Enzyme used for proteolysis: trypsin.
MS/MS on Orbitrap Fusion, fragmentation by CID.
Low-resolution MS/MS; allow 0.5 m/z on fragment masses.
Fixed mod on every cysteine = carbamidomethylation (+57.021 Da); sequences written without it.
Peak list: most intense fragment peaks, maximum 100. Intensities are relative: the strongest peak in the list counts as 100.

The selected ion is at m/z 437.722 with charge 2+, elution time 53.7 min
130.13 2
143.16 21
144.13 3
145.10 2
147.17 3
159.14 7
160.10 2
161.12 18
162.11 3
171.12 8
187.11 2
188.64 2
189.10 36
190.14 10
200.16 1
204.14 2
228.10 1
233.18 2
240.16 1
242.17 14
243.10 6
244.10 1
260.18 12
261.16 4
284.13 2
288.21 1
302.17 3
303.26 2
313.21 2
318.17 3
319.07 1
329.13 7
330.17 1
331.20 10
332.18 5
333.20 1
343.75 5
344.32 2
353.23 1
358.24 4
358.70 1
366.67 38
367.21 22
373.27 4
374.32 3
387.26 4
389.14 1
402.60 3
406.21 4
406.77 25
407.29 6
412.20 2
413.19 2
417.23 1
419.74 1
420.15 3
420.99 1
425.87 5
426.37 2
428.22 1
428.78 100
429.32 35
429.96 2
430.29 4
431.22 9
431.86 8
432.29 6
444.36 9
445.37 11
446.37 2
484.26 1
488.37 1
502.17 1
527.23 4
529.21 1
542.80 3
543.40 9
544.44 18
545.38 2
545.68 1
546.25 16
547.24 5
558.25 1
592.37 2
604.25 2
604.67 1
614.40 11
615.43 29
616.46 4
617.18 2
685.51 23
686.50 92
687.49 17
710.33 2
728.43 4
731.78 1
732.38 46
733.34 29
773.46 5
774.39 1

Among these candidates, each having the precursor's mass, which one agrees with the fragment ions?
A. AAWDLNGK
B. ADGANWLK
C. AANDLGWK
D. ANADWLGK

AAWDLNGK, listed as A. b and y ions matched to peaks: 12 for A, 10 for B, 7 for C and 5 for D.

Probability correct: 98%
Annotation:
143.16	b2+
147.17	y1+
159.14	W immonium
204.14	y2+
318.17	y3+
329.13	b3+
366.67	y6++
428.78	precursor-H2O++
431.22	y4+
444.36	b4+
546.25	y5+
547.24	y5+ isotope
728.43	b7+
732.38	y6+